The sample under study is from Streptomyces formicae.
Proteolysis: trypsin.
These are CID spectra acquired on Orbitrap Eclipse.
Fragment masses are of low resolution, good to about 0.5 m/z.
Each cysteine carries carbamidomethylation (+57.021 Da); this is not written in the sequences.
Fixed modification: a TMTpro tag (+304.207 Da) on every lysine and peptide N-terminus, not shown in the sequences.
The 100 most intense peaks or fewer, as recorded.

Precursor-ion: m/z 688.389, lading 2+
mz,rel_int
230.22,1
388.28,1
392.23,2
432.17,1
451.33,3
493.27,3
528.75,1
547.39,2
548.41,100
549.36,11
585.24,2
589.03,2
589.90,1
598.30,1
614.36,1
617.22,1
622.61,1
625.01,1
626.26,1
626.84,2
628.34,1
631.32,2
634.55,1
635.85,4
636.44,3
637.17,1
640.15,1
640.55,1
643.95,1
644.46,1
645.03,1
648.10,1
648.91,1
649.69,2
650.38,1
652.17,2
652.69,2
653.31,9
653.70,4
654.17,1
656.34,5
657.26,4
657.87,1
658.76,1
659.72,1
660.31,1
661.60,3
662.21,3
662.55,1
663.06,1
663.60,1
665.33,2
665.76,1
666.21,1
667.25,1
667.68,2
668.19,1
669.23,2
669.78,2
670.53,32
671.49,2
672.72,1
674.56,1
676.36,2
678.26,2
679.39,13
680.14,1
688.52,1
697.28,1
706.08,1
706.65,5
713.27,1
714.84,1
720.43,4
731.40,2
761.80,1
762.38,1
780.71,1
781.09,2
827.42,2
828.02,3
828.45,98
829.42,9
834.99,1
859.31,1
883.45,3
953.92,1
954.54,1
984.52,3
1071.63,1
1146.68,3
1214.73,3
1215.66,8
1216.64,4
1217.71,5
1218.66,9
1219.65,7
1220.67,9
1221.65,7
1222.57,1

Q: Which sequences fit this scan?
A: STYGDPK (99%)

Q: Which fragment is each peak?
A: 392.23 b1 | 451.33 y1 | 493.27 b2 | 548.41 y2 | 549.36 y2+i | 656.34 b3 | 679.39 parent-18^2 | 720.43 y4 | 828.45 b5 | 829.42 b5+i | 883.45 y5 | 984.52 y6

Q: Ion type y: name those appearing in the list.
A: y1, y2, y4, y5 and y6.

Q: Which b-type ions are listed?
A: b1, b2, b3 and b5.

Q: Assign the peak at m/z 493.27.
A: The ion b2 gives the peak at m/z 493.27; it corresponds to the first 2 residues (ST), charge 1+.